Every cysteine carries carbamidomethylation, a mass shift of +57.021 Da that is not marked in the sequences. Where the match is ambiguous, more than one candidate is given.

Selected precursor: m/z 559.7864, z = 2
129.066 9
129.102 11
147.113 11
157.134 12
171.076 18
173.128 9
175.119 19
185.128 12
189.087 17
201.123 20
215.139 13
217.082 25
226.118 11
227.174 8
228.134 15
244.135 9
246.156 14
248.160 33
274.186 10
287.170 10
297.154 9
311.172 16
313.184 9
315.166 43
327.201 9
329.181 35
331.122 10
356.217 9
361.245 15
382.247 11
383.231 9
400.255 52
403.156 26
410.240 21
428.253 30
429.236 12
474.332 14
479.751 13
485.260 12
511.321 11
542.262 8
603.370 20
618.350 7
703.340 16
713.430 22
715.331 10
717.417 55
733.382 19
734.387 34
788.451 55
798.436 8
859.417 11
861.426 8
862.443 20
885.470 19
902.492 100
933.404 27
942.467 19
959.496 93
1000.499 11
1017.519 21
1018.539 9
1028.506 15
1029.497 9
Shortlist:
#1 TDNANELITK	high, 99%
Modifications: none
Elemental formula: C46H79N13O19
Calculated monoisotopic mass: 1117.5615 Da
Precursor mass error: -2.9 ppm
Explained intensity: 34%
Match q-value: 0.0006
Protein: ATP synthase gamma chain (atpG, A0A2X0TY65)
Protein positions: 270-279
Measured neutral mass: 1117.558 Da
Residues the ladder does not order: none
Peak labels:
902.492: y8
717.417: y6
788.451: y7
248.160: y2
217.082: b2
1017.519: y9
603.370: y5
885.470: y8-17
189.087: a2
361.245: y3
474.332: y4
1000.499: y9-17
147.113: y1
129.102: y1-18
331.122: b3
356.217: int ELI

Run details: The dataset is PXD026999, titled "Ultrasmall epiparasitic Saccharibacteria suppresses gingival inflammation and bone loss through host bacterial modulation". Biological source: Schaalia odontolytica. The study asks how association with the ultrasmall epibiont Saccharibacteria (TM7) changes its host bacterium Schaalia odontolytica XH001 and its ability to induce periodontal inflammation. Cell wall proteomes of XH001 cultures with and without the TM7 epibiont (5 biological replicates each) were compared by nanoLC-MS/MS. Sample details: material: cell wall; medium: brain heart infusion (BHI) broth; time: 24 h growth; extract: mutanolysin-released cell wall proteins. The digesting enzyme was trypsin. Analysis was carried out on Orbitrap Fusion.